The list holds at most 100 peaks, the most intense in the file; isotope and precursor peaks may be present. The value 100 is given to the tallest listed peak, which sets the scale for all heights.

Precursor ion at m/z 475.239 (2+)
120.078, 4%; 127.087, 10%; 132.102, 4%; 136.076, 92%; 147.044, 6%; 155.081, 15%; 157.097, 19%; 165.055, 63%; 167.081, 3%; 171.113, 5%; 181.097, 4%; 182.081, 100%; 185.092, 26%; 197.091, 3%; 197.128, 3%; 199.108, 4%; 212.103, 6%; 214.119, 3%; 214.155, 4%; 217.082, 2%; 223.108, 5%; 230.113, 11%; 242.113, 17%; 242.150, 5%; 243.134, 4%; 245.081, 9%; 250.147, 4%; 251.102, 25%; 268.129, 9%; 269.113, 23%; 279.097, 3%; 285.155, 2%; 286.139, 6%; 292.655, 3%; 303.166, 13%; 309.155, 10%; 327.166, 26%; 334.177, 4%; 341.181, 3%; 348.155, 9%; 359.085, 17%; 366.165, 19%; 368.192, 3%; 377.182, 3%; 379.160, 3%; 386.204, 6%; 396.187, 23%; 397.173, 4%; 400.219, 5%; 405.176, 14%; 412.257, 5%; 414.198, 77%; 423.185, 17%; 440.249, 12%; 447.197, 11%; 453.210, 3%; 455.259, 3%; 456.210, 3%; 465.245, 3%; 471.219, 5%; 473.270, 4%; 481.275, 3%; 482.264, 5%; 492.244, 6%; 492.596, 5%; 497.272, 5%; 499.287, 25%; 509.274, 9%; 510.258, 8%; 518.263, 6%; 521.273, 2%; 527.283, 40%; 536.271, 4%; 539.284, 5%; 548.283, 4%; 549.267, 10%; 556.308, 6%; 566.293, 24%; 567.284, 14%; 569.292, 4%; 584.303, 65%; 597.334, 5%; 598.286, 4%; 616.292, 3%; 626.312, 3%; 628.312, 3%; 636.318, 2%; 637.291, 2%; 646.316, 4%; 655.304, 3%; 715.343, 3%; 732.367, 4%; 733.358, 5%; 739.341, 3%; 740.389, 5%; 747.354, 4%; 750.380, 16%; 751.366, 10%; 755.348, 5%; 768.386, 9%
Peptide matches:
1. SPTQIGPSY: 95%
Formula: C42H64N10O15
Theoretical neutral mass: 948.4553 Da
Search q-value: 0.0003
From protein: Putative Polycomb group protein ASXL2 (ASXL2, Q76L83)
Measured neutral mass: 948.463 Da
Stretches of unproven order: S1-P2
Annotated peaks: y1 = 182.081; imm(Y) = 136.076; b4 = 414.198; b6 = 584.303; b5 = 527.283; int. PTQ = 327.166; b2 = 185.092; y2-H2O = 251.102; a5 = 499.287; b6-H2O = 566.293; b4-H2O = 396.187; y2 = 269.113; a2 = 157.097; y3 = 366.165; y4 = 423.185; int. GPS = 242.113; b8-H2O = 750.380; int. GP = 155.081; y4-H2O = 405.176; int. PTQI = 440.249; int. TQ = 230.113; int. PTQ-H2O = 309.155; int. GP-CO = 127.087; b8-NH3 = 751.366; b3-H2O = 268.129; b5-H2O = 509.274; b8 = 768.386; y3-H2O = 348.155; b5-NH3 = 510.258; a6 = 556.308; a4 = 386.204; int. TQ-H2O = 212.103; y5-H2O = 518.263; b3 = 286.139; int. IG = 171.113; int. QI = 242.150; a8 = 740.389; int. PTQIG = 497.272; int. TQIG = 400.219; b4-NH3 = 397.173; int. QI-CO = 214.155; int. PT = 199.108; y5 = 536.271; int. PT-H2O = 181.097; y6-H2O = 646.316; b2-H2O = 167.081

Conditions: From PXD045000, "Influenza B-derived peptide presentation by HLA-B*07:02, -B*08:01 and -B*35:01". The sample material stems from Homo sapiens. Recorded for this sample: strain: C1R.B*35:01; material: B-lymphoblastoid cells; genotype: transfected with HLA-B*35:01; treatment: uninfected; extract: HLA class I peptides immunopurified with W6/32 antibody; fraction: pool 1. No enzymatic digestion preceded the measurement of these peptides. Acquired on Q Exactive.